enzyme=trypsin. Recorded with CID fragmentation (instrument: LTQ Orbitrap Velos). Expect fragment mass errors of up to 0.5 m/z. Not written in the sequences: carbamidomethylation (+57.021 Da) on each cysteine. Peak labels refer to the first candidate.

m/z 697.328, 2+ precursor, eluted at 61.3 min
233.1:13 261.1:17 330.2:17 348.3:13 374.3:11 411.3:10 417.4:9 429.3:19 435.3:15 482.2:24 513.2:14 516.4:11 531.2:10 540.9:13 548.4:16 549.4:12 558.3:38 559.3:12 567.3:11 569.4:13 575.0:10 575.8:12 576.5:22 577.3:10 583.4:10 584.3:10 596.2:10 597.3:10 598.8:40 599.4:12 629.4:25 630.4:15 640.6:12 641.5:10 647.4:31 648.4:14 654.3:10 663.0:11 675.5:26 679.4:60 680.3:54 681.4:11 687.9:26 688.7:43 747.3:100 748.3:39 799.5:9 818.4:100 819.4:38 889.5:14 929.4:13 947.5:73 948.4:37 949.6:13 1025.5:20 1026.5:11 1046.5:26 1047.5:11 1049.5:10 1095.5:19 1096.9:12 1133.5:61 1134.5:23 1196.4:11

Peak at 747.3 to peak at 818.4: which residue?
Gap: 71.1 | Match: alanine (A) | Residue mass: 71.0

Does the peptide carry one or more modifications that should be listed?
No, there is none to report.

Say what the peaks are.
y7 (747.3) | y7++ (374.3) | y8 +A (818.4) | y9 +E (947.5) | y10 +V (1046.5) | y11 +S (1133.5) | y11++ (567.3) | b2 +LF (261.1) | b3 +S (348.3) | b6 +VEA (647.4) | y9-H2O (929.4) | b3-H2O (330.2) | b4-H2O (429.3) | b5-H2O (558.3) | b6-H2O (629.4) | a5 (548.4) | parent-H2O++ (688.7) | b5-H2O 13C (559.3) | b6 13C (648.4) | y7 13C (748.3) | y8 13C (819.4) | y9 13C (948.4) | y10 13C (1047.5) | y11 13C (1134.5)

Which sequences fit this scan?
LFSVEAPDADDSK (prob. 0.99)

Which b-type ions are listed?
b2, b3 and b6.

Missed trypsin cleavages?
Count: 0.

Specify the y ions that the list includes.
y7, y8, y9, y10 and y11.